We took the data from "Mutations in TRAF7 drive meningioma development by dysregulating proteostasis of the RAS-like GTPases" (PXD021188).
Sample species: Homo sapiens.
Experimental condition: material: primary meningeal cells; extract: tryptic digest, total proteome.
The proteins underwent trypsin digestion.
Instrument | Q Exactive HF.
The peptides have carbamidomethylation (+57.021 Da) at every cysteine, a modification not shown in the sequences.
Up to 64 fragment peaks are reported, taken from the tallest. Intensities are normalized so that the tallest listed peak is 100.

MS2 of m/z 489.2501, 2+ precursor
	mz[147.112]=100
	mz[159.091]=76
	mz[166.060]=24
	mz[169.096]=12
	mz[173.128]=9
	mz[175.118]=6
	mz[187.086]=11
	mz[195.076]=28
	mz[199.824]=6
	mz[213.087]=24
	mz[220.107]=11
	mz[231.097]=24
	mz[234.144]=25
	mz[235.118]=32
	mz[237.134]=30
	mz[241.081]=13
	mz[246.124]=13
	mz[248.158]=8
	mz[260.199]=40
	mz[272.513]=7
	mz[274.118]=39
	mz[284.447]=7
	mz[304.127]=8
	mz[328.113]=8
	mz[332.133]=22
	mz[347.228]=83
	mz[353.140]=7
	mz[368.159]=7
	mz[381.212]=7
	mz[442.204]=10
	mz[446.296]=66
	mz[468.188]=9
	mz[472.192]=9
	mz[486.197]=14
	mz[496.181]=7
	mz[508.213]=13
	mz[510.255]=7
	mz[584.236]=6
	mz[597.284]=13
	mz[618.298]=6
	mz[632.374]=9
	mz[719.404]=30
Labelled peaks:
- y1 +K, 147.112
- y2 +I, 260.199
- y3 +S, 347.228
- y4 +V, 446.296
- y5 +W, 632.374
- y6 +S, 719.404
- b2-H2O, 241.081
- b3-H2O, 328.113
- a2, 231.097
- int. SW-CO, 246.124
- int. SW, 274.118
- immonium W, 159.091
Sequences that fit:
* EESWVSIK	confident, 99%